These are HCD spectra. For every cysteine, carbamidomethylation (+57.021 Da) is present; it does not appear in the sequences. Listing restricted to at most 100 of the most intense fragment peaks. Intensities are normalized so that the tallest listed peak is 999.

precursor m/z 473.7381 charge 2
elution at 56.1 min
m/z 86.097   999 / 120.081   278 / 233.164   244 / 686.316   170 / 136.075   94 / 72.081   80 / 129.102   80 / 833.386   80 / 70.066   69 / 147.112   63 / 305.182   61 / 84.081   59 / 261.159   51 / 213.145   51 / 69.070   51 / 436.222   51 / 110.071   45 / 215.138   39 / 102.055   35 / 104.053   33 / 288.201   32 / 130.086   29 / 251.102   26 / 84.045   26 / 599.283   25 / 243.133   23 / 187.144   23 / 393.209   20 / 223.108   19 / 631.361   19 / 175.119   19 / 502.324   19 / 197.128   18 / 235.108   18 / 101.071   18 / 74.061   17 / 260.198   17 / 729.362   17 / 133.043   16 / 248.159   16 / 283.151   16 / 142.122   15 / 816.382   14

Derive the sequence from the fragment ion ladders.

From precursor m/z 473.7381 and charge 2+, the neutral mass comes to 945.462 Da.

Stepping through the y ions from the C-terminus, beginning from water plus a proton (19.018):
y1 147.112: +128.094 = K
y2 248.159: +101.047 = T
y3 305.182: +57.023 = G
y4 436.222: +131.040 = M
y5 599.283: +163.061 = Y
y6 686.316: +87.033 = S
y7 833.386: +147.070 = F
Subtract the last y ion from the whole peptide (MH+): 113.08 = L/I

IFSYMGTK, calculated mass 945.463 Da, is the peptide that was matched. The masses do not tell L from I, so that choice is not read from the ladders.

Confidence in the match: 99%
Peak identities: 147.112 [y1 +K] | 248.159 [y2 +T] | 305.182 [y3 +G] | 436.222 [y4 +M] | 599.283 [y5 +Y] | 686.316 [y6 +S] | 833.386 [y7 +F] | 261.159 [b2 +IF] | 129.102 [y1-18] | 130.086 [y1-17] | 233.164 [a2] | 223.108 [internal SY-28] | 235.108 [internal FS] | 251.102 [internal SY] | 74.061 [Imm-T] | 84.081 [Imm-K-17] | 86.097 [Imm-L/I] | 104.053 [Imm-M] | 120.081 [Imm-F] | 136.075 [Imm-Y]